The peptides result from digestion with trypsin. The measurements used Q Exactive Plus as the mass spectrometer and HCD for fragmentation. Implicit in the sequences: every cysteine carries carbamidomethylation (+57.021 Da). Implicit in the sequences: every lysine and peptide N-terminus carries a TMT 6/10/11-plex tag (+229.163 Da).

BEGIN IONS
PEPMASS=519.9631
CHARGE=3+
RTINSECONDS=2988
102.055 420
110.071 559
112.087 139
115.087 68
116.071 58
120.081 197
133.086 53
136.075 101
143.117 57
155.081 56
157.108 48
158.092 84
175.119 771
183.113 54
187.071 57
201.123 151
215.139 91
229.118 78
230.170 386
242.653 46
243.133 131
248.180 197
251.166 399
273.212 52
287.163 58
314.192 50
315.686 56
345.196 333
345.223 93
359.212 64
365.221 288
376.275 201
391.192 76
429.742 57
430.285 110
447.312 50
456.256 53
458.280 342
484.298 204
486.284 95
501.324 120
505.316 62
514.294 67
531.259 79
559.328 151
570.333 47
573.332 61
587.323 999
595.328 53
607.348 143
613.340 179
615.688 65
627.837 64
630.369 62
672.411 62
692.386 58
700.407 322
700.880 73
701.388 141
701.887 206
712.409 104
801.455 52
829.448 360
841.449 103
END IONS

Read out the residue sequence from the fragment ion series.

The precursor appears at m/z 519.9631 with charge 3+; its neutral mass is 1556.867 Da.

Beginning at water plus a proton (19.018), read the y ions from the C-terminus:
y1 175.119: +156.101 = R
y ion 501.324: +326.205 = a gap of unknown composition
y ion 630.369: +129.045 = E
End of the y ladder to MH+: 927.51 = a gap of unknown composition

b series from the N-terminal end, starting value H+ (1.007):
b1 345.196: +344.189 = D with the terminal +229.16
b2 458.280: +113.084 = L/I
b3 587.323: +129.043 = E
b4 700.407: +113.084 = L/I
b5 829.448: +129.041 = E

Across the two ladders, b 829.448 to the complement of y 630.369: 99.07 = V

So far the sequence reads DLELEVE(326.205 Da)R, with masses in place of the unread parts. Read L as L or I.

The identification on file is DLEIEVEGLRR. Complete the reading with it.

- GLR: calculated 326.207, observed 326.205
Calculated mass 1556.873 Da; observed 1556.867 Da.

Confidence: very strong, 99%
Explained peaks: imm(E) at 102.055, imm(R-NH3) at 112.087, y1-H2O at 157.108, y1-NH3 at 158.092, y1 at 175.119, internal EG at 187.071, internal EV-CO at 201.123, internal LE-CO at 215.139, internal EV at 229.118, whole tag at 230.170, y4-NH3 2+ at 242.653, internal LE at 243.133, y4 2+ at 251.166, y2-NH3 at 314.192, y5 2+ at 315.686, b1 at 345.196, y6 2+ at 365.221, y7 2+ at 429.742, a2 at 430.285, internal EGLR at 456.256, b2 at 458.280, y4-NH3 at 484.298, y8 2+ at 486.284, y4 at 501.324, p-NH3 3+ at 514.294, a3 at 559.328, b3 at 587.323, y10 2+ at 607.348, y5-NH3 at 613.340, y5 at 630.369, a4 at 672.411, b10 2+ at 692.386, b4 at 700.407, y6-NH3 at 712.409, a5 at 801.455, b5 at 829.448, y7-NH3 at 841.449